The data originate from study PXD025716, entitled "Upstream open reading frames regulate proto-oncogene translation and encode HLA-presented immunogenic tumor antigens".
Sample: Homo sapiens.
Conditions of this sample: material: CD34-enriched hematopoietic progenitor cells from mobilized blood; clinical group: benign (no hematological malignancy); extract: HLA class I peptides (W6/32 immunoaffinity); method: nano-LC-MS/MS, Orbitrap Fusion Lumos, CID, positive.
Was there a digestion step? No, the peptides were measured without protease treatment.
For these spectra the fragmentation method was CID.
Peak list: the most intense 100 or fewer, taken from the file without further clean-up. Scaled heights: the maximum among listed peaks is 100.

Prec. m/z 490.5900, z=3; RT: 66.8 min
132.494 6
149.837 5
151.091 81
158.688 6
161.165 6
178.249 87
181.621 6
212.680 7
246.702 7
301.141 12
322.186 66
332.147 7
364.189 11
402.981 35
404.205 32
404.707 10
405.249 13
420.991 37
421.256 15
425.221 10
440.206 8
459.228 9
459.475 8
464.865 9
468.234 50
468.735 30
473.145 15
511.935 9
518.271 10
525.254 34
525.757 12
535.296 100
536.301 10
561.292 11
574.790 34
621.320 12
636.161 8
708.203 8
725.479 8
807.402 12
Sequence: KYITDWQNVFR
Est. probability: 99%
Alternative assignments: n/a
Precursor error: +1.3 ppm; Explained intensity: 54%; Bonds covered: 6 of 10; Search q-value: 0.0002
Annotation: 322.186: y2; 404.205: b6 2+; 404.707: b6 2+ iso1; 405.249: b3; 421.256: y3; 425.221: y6 2+; 459.228: b7-H2O 2+; 468.234: b7 2+; 468.735: b7 2+ iso1; 518.271: y4-NH3; 525.254: b8 2+; 525.757: b8 2+ iso1; 535.296: y4; 536.301: y4 iso1; 574.790: b9 2+; 621.320: b5; 807.402: b6